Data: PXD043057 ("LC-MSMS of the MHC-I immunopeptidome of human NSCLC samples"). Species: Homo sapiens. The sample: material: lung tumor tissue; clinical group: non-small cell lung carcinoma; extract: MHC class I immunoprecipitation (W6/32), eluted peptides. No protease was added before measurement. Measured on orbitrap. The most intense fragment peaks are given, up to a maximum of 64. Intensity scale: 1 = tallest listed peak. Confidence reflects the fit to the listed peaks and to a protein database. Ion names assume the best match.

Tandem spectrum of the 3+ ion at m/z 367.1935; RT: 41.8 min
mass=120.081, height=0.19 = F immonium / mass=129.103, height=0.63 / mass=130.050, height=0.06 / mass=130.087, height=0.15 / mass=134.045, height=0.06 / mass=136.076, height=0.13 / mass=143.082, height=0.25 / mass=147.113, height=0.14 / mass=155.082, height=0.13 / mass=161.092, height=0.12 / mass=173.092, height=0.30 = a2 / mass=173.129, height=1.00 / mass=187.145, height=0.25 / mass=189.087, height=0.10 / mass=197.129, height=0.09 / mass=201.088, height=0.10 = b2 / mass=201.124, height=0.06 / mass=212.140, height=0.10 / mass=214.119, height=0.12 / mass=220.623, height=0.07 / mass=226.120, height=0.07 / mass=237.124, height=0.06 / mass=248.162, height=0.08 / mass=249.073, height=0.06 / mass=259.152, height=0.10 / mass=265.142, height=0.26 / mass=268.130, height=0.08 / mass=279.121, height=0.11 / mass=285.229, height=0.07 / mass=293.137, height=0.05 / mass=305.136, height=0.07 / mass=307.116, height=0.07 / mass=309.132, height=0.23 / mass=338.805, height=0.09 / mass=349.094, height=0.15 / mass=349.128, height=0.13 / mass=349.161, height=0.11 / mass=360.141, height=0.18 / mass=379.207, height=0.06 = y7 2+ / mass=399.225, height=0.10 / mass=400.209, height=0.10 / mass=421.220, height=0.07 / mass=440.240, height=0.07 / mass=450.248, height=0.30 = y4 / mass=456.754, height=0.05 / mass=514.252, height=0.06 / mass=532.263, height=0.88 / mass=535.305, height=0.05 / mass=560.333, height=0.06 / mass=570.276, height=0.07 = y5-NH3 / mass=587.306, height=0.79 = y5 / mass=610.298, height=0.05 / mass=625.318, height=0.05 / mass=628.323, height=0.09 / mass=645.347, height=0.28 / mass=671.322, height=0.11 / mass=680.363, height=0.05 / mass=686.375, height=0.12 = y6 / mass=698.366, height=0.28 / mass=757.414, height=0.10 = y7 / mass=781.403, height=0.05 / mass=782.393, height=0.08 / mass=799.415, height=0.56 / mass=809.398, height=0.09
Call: AEAAAVHGARF
How sure: near certain
Explained intensity: 19%
Cleavages seen: 5 of 10
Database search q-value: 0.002
Taxon: Homo sapiens
Residues the ladder does not order: A1-E2, G8-F11